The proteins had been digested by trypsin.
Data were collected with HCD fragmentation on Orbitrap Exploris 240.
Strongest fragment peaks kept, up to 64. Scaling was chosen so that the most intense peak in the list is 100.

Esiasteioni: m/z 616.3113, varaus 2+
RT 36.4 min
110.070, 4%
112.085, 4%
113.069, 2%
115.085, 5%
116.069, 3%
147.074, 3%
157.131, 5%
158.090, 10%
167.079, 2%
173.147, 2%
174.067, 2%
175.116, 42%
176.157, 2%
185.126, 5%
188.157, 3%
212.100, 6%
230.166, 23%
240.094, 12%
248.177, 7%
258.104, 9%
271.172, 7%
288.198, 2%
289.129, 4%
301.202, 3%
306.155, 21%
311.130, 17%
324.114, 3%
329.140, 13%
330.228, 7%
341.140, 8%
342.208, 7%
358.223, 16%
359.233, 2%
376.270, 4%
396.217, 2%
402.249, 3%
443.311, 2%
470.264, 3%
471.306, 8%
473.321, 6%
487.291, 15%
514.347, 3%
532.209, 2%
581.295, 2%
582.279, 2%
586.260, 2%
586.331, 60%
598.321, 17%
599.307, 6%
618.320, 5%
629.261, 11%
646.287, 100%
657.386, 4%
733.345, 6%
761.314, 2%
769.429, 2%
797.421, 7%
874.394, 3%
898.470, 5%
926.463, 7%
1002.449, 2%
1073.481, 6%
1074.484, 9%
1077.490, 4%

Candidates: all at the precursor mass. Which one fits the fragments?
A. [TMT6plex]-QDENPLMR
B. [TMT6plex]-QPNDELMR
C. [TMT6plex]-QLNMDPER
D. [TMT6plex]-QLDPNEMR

Option D: [TMT6plex]-QLDPNEMR. Looking at matched b and y ions, we get 5 for A, 5 for B, 5 for C and 10 for D.

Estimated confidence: 0.99
Peak labels: imm R-NH3 (112.085), y1-NH3+ (158.090), y1+ (175.116), int PN (212.100), whole tag (230.166), y2-NH3+ (289.129), y2+ (306.155), a1+ (330.228), int PNE (341.140), b1+ (358.223), a2+ (443.311), b2+ (471.306), y4-NH3+ (532.209), b3+ (586.331), y5-NH3+ (629.261), y5+ (646.287), y6+ (761.314), a5+ (769.429), b5+ (797.421), y7+ (874.394), a6+ (898.470), b6+ (926.463)